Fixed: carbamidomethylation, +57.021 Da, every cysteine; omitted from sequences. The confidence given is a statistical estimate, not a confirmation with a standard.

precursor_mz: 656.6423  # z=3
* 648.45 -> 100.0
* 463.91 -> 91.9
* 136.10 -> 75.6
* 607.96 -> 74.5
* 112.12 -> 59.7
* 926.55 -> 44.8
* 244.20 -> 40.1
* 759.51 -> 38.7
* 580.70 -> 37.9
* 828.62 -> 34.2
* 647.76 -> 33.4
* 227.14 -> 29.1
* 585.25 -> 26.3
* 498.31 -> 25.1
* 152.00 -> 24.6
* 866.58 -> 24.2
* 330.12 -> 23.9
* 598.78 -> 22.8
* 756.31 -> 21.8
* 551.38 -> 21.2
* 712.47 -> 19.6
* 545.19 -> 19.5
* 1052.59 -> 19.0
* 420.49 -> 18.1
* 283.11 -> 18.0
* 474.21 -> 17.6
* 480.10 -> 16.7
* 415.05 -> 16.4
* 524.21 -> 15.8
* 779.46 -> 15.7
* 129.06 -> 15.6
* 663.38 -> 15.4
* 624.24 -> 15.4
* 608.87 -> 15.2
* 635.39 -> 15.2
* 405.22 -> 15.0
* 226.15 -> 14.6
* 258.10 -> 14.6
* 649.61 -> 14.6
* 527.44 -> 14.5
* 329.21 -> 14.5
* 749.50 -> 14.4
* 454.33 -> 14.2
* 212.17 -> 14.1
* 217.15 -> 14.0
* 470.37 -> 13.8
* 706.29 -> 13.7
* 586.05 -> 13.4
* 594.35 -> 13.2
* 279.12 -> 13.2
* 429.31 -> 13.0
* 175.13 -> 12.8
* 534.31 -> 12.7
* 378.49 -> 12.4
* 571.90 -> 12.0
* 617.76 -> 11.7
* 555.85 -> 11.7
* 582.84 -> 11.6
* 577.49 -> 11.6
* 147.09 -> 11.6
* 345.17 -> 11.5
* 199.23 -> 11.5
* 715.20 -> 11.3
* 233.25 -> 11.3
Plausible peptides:
  TDQEAPNASQPT(ph)PPPLPK - probable, 90%
  TDQEAPNAS(ph)QPTPPPLPK - unlikely, 5%
The site of the modification is ambiguous.
Modifications: phosphorylation on T12
Formula: C82H131N22O32P
Precursor mass error: +0.7 ppm
Matched intensity: 36%
Residues the ladder does not order: T1-D2, P6-N7, A8-Q10, P11-T12, P15-L16
Fragment assignments under the best match:
648.45	y6
463.91	y8²⁺
926.55	y8
244.20	y2
828.62	y8-H3PO4
227.14	y2-NH3
756.31	b7
551.38	y5
712.47	y13²⁺
545.19	b5
474.21	b4
226.15	y2-H2O
649.61	y6 13C
454.33	y4
217.15	b2
534.31	y5-NH3
147.09	y1
345.17	b3

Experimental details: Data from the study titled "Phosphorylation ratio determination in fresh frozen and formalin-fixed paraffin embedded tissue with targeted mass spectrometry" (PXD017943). The sample material stems from Homo sapiens. Sample details: material: fresh frozen brain tissue; clinical group: glioblastoma multiforme. The instrument in this experiment was Orbitrap Fusion Lumos. Low-resolution MS/MS; allow 0.5 m/z on fragment masses.